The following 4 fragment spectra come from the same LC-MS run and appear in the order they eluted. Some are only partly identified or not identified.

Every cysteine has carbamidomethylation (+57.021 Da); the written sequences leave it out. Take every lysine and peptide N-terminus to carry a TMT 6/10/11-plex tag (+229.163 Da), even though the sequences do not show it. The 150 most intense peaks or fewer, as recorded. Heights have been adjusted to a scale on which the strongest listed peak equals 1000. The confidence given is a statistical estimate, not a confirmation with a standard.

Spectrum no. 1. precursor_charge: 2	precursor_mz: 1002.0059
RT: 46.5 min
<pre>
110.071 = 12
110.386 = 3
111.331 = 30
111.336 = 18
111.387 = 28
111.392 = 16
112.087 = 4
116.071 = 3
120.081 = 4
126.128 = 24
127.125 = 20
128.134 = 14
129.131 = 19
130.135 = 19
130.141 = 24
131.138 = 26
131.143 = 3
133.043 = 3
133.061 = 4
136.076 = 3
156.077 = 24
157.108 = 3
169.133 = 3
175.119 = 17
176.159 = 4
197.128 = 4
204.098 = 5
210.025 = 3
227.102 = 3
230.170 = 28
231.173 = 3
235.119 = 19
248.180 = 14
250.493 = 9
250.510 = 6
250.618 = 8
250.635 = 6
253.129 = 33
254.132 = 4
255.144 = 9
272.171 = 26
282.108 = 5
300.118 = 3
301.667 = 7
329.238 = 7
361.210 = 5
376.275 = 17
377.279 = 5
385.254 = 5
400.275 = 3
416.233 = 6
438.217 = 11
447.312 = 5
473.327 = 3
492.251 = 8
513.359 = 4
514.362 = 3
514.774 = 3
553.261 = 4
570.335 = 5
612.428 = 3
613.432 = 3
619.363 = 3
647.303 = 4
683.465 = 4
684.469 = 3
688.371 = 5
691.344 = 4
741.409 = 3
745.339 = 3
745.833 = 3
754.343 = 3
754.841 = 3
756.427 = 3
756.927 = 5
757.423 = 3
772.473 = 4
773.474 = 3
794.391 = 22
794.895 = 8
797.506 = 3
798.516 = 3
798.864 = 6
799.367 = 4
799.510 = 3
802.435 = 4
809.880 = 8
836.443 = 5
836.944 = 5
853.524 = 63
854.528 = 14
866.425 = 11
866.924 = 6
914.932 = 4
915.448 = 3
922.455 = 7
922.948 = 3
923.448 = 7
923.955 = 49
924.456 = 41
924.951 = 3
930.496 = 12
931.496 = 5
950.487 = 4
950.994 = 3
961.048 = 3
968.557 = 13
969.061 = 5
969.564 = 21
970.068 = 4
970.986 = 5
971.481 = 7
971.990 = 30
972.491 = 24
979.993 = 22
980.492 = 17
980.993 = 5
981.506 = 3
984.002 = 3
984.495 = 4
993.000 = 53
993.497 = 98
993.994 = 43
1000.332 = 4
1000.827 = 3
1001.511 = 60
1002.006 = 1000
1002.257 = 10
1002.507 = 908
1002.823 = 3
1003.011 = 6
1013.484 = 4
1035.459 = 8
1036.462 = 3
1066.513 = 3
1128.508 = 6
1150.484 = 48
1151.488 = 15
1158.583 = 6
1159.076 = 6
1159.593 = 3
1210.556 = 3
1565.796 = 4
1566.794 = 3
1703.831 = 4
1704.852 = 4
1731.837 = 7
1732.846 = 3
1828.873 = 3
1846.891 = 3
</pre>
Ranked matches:
1) GEGYTFEDAIVGGAIPR + a sodium ion in place of a proton (+21.982 Da) (site open) (40%)
Precursor neutral mass: 2001.997 Da
Annotated peaks: y1 175.119 | y2 272.171 | y3 385.254 | y6 570.335 | y9 853.524 | y10 968.557 | y15 1565.796 | b2 438.217 | b7 1035.459 | b8 1150.484 | b15 1731.837 | y1-H2O 157.108 | y2-NH3 255.144 | precursor-H2O^2 993.000 | precursor-NH3^2 993.497 | precursor^2 1002.006 | Imm-R-NH3 112.087 | Imm-F 120.081 | Imm-Y 136.076 | tag ion 230.170 | tag reporter 126.128 | tag reporter 127.125 | tag reporter 128.134 | tag reporter 129.131 | tag reporter 130.135 | tag reporter 130.141 | tag reporter 131.138 | tag reporter 131.143 | tag ion 13C 231.173 | y9 13C 854.528 | precursor-NH3^2 13C 993.994 | precursor^2 13C 1002.507 | precursor^2 13C2 1003.011 | b7 13C 1036.462 | b8 13C 1151.488 | y15 13C 1566.794 | b15 13C 1732.846

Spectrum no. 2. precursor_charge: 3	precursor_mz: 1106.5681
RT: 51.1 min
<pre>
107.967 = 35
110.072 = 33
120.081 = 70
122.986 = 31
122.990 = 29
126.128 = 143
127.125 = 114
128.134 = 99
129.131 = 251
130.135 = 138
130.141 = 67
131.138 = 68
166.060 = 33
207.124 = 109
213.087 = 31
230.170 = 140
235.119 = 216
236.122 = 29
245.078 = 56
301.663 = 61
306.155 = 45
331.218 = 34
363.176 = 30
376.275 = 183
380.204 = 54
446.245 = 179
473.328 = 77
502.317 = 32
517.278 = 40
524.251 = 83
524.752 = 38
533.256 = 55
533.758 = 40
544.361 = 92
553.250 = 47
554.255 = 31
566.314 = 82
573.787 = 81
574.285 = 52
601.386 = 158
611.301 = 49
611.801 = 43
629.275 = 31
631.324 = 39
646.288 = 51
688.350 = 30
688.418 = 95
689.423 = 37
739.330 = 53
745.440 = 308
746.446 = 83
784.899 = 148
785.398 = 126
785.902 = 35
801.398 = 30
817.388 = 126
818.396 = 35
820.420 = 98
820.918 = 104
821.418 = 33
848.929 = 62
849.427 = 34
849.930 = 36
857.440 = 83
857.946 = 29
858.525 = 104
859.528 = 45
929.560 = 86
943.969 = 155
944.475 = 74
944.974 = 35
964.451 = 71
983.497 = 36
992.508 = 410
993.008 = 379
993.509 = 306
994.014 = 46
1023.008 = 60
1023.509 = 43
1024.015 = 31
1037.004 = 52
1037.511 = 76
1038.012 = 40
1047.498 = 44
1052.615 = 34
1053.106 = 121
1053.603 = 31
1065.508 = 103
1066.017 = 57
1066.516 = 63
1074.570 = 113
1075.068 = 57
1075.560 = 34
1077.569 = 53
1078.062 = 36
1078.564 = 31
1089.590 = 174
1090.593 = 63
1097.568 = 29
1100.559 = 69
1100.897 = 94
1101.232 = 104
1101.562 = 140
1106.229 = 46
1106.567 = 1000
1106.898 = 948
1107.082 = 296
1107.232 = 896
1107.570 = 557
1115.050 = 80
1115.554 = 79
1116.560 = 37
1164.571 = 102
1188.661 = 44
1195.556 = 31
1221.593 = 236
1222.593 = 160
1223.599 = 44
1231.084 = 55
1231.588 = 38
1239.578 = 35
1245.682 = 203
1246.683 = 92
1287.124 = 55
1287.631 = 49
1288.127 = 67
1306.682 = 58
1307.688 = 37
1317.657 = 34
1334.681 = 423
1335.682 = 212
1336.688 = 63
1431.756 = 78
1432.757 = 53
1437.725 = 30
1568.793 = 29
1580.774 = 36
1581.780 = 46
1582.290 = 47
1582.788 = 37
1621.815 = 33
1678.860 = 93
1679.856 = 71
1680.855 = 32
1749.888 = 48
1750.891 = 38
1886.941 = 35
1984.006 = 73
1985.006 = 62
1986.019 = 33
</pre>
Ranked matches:
1) TDANGEFTVGIPHAGW[Trp->Kynurenin]WGVCALGSGPAK (85%)
2) TDANGEFTVGIPHAGWW[Trp->Kynurenin]GVCALGSGPAK (5%)
Monoisotopic mass: 3316.6705 Da
Precursor mass error: +3.6 ppm
Source protein: DUF4198 domain-containing protein (DQK91_18590, A0A6P1ZCS2)
Residues: 225-252
Organism: Oceanidesulfovibrio marinus
Precursor neutral mass: 3316.682 Da
Annotated peaks (first sequence): y1 376.275 | y3 544.361 | y4 601.386 | y5 688.418 | y6 745.440 | y7 858.525 | y8 929.560 | y9 1089.590 | y10 1188.661 | y11 1245.682 | y14 1678.860 | y15 1749.888 | y17 1984.006 | y17^2 992.508 | y19^2 1077.569 | b1 331.218 | b2 446.245 | b3 517.278 | b4 631.324 | b5 688.350 | b6 817.388 | b7 964.451 | b8 1065.508 | b9 1164.571 | b10 1221.593 | b11 1334.681 | b13 1568.793 | b13^2 784.899 | b14^2 820.420 | b15^2 848.929 | b16^2 943.969 | b17^2 1037.004 | b19^2 1115.050 | b22^2 1287.124 | y17-H2O^2 983.497 | b8-H2O 1047.498 | b11-NH3 1317.657 | a8 1037.511 | a11 1306.682 | precursor-H2O^3 1100.559 | precursor^3 1106.567 | internal PH-CO 207.124 | internal PH 235.119 | internal PHA 306.155 | internal PHAG 363.176 | internal PHAGW[Trp->Kynurenin] 553.250 | internal PHAGW[Trp->Kynurenin]W 739.330 | Imm-H 110.072 | Imm-F 120.081 | tag ion 230.170 | tag reporter 126.128 | tag reporter 127.125 | tag reporter 128.134 | tag reporter 129.131 | tag reporter 130.135 | tag reporter 130.141 | tag reporter 131.138 | internal PH 13C 236.122 | internal PHAGW[Trp->Kynurenin] 13C 554.255 | y5 13C 689.423 | y6 13C 746.446 | b13^2 13C 785.398 | b13^2 13C2 785.902 | b6 13C 818.396 | b14^2 13C 820.918 | b14^2 13C2 821.418 | b15^2 13C 849.427 | b15^2 13C2 849.930 | y7 13C 859.528 | b16^2 13C 944.475 | b16^2 13C2 944.974 | y17^2 13C 993.008 | y17^2 13C2 993.509 | y17^2 13C3 994.014 | b8 13C 1066.516 | y19^2 13C 1078.062 | y19^2 13C2 1078.564 | y9 13C 1090.593 | precursor-H2O^3 13C 1100.897 | precursor-H2O^3 13C2 1101.232 | precursor-H2O^3 13C3 1101.562 | precursor^3 13C 1106.898 | precursor^3 13C2 1107.232 | precursor^3 13C3 1107.570 | b19^2 13C 1115.554 | b10 13C 1222.593 | b10 13C2 1223.599 | y11 13C 1246.683 | b22^2 13C 1287.631 | b22^2 13C2 1288.127 | a11 13C 1307.688 | b11 13C 1335.682 | b11 13C2 1336.688 | y14 13C 1679.856 | y14 13C2 1680.855 | y15 13C 1750.891 | y17 13C 1985.006 | y17 13C2 1986.019

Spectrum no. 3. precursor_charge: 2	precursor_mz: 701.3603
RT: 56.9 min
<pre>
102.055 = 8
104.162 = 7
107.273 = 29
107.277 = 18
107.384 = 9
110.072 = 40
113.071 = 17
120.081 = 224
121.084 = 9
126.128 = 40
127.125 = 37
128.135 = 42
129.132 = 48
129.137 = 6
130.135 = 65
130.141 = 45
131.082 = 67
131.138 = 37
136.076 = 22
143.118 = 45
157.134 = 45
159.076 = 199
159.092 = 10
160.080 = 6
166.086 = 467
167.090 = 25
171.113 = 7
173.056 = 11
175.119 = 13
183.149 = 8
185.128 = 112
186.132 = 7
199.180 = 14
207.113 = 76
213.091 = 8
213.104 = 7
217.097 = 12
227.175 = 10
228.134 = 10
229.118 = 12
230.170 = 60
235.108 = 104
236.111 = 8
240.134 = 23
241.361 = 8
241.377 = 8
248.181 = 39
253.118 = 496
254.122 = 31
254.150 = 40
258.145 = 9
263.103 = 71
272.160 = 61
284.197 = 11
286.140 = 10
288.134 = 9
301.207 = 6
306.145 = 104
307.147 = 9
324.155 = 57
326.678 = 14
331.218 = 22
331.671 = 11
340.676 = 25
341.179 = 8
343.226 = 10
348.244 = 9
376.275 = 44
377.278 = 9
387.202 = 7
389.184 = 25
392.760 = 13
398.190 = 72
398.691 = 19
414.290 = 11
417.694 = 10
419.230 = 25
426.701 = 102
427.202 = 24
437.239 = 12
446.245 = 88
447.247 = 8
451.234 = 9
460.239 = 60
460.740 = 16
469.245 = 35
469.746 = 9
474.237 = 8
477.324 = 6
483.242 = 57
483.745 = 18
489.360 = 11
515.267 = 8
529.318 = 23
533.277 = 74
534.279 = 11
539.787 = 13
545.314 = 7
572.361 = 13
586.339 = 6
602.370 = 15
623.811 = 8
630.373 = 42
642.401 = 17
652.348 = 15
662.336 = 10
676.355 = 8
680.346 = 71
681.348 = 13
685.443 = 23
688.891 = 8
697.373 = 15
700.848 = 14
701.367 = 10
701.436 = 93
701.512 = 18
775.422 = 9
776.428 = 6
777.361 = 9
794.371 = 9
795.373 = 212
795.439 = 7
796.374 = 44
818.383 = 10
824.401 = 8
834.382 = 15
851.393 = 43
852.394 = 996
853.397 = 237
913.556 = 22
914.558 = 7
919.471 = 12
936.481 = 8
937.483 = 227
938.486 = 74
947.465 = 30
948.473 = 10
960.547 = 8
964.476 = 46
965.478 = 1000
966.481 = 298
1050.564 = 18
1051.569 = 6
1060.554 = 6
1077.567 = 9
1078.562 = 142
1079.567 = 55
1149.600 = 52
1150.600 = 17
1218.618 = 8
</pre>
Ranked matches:
1) TDSFDGIIASF (99%)
Monoisotopic mass: 1400.7027 Da
Precursor mass error: +2.4 ppm
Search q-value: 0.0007
Precursor neutral mass: 1400.706 Da
Specificity: one end was not made by the enzyme
Annotated peaks: y1 166.086 | y2 253.118 | y3 324.155 | y4 437.239 | b1 331.218 | b2 446.245 | b3 533.277 | b4 680.346 | b5 795.373 | b6 852.394 | b7 965.478 | b8 1078.562 | b9 1149.600 | y2-H2O 235.108 | y3-H2O 306.145 | y4-H2O 419.230 | b3-H2O 515.267 | b4-H2O 662.336 | b5-H2O 777.361 | b6-H2O 834.382 | b7-H2O 947.465 | b8-H2O 1060.554 | b10-H2O 1218.618 | a4 652.348 | a6 824.401 | a7 937.483 | a8 1050.564 | internal AS-CO 131.082 | internal GI-CO 143.118 | internal IA-CO 157.134 | internal AS 159.076 | internal GI 171.113 | internal DG 173.056 | internal IA 185.128 | internal II-CO 199.180 | internal II 227.175 | internal IAS-H2O 254.150 | internal FD 263.103 | internal IAS 272.160 | internal GII 284.197 | internal DGI 286.140 | Imm-F 120.081 | tag ion 230.170 | tag reporter 126.128 | tag reporter 127.125 | tag reporter 128.135 | tag reporter 129.132 | tag reporter 129.137 | tag reporter 130.135 | tag reporter 130.141 | tag reporter 131.138 | Imm-F 13C 121.084 | internal AS 13C 160.080 | y1 13C 167.090 | internal IA 13C 186.132 | y2-H2O 13C 236.111 | y2 13C 254.122 | y3-H2O 13C 307.147 | b2 13C 447.247 | b3 13C 534.279 | b4 13C 681.348 | b5 13C 796.374 | b6 13C 853.397 | a7 13C 938.486 | b7-H2O 13C 948.473 | b7 13C 966.481 | a8 13C 1051.569 | b8 13C 1079.567 | b9 13C 1150.600

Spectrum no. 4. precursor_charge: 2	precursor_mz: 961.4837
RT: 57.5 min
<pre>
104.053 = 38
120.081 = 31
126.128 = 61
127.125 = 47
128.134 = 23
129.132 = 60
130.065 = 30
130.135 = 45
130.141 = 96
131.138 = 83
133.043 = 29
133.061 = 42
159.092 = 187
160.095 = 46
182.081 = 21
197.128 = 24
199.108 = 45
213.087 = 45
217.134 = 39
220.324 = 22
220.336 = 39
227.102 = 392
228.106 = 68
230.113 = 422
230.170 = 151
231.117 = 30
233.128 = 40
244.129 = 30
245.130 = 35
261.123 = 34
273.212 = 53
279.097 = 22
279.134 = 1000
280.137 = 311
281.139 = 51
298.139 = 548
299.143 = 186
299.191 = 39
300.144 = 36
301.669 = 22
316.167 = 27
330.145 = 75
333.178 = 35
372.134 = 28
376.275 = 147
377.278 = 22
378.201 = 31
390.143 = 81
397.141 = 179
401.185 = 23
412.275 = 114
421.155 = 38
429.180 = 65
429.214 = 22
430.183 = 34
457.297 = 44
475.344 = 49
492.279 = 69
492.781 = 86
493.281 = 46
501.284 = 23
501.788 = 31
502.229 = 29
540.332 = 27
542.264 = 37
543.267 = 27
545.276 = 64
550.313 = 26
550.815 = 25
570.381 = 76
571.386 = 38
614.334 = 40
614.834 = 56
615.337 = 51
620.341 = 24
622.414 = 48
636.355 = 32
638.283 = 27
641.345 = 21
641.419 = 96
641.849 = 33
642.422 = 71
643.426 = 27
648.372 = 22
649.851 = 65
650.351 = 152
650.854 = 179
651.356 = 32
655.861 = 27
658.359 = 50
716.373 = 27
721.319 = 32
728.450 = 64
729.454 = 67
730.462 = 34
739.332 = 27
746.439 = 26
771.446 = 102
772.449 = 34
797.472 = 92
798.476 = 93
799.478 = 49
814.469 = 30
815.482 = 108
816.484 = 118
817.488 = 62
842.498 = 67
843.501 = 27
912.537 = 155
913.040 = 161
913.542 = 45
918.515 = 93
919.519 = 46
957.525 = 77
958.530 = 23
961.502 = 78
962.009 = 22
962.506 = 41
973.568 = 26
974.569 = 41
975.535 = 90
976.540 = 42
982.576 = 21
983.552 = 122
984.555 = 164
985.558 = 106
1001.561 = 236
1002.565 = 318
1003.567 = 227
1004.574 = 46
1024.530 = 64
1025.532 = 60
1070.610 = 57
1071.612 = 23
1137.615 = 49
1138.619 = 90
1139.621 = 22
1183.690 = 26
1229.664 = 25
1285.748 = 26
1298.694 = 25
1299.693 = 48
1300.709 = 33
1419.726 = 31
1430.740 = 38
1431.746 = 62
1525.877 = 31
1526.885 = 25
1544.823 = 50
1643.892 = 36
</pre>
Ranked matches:
1) EADLLFGPFAELCPN (90%)
Monoisotopic mass: 1920.9494 Da
Precursor mass error: +1.8 ppm
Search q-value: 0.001
Precursor neutral mass: 1920.953 Da
Specificity: one end was not made by the enzyme
Annotated peaks: y1 133.061 | y2 230.113 | y3 390.143 | b3 545.276 | b4 658.359 | b5 771.446 | b6 918.515 | b7 975.535 | b11 1419.726 | y2-NH3 213.087 | y3-H2O 372.134 | b7-H2O 957.525 | Imm-F 120.081 | Imm-C(cam) 133.043 | tag ion 230.170 | tag reporter 126.128 | tag reporter 127.125 | tag reporter 128.134 | tag reporter 129.132 | tag reporter 130.135 | tag reporter 130.141 | tag reporter 131.138 | y2 13C 231.117 | b5 13C 772.449 | b6 13C 919.519 | b7-H2O 13C 958.530 | b7 13C 976.540

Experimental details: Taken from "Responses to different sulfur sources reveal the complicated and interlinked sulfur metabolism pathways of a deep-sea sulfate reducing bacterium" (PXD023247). The sample was sourced from Oceanidesulfovibrio marinus. Conditions of this sample: run type: fraction series; strain: CS1; material: cells. Proteins were cut into peptides with trypsin. For these measurements the instrument was Q Exactive Plus and fragmentation was done by HCD.